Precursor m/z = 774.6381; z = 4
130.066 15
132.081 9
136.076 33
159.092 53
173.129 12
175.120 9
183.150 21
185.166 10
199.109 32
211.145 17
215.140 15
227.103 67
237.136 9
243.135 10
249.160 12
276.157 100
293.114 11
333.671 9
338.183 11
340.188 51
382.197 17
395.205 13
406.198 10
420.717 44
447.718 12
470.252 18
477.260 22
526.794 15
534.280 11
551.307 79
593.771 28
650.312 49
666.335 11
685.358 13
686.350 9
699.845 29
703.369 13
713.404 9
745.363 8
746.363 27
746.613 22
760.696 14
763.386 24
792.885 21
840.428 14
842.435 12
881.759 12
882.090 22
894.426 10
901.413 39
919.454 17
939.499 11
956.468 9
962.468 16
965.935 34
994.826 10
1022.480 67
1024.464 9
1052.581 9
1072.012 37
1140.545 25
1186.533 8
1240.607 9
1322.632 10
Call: LPEIYSLHVLEGC(cam)WVLYEMPN(deam)YRGR
Confidence: 0.99
Other possibilities: none found
Elemental formula: C142H211N35O39S2 | Calculated mass: 3094.5045 Da | Error: +6.1 ppm | Bond coverage: 20 of 24 | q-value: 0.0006 | Protein match: Gamma-crystallin A (CRYGA, P11844) | Protein's organism: Homo sapiens | Observed mass: 3094.523 Da | Order not shown by the fragments: G12-C13, Y17-E18, Y22-G24
Ions assigned:
y1	175.120
y4	551.307
y4^2+	276.157
y5	666.335
y5^2+	333.671
y6	763.386
y6^2+	382.197
y7	894.426
y7^2+	447.718
y9	1186.533
y9^2+	593.771
y10^2+	650.312
y11^2+	699.845
y12^2+	792.885
y14^2+	901.413
y15^2+	965.935
y16^2+	1022.480
y17^2+	1072.012
y18^2+	1140.545
y18^3+	760.696
y20^2+	1240.607
y21^3+	881.759
y22^3+	919.454
y23^3+	962.468
y24^3+	994.826
b2	211.145
b3	340.188
b6	703.369
b8^2+	477.260
b9	1052.581
b9^2+	526.794
y4-17	534.280
y6-17	746.363
b6-18	685.358
a2	183.150
int. PE-28	199.109
int. EI-28	215.140
int. PE	227.103
int. HV	237.136
int. EI	243.135
int. YE	293.114
int. SLH	338.183
int. EIY	406.198
imm. Y	136.076
imm. W	159.092
y21^3+ M+1	882.090

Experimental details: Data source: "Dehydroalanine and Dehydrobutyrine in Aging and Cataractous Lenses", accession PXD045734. Sample organism: Homo sapiens. Sample details: material: lens fiber cells; extract: urea-insoluble fraction; lens region: inner nucleus. The protease used was trypsin. The fragmentation method was HCD, and the measurements were made on Q Exactive.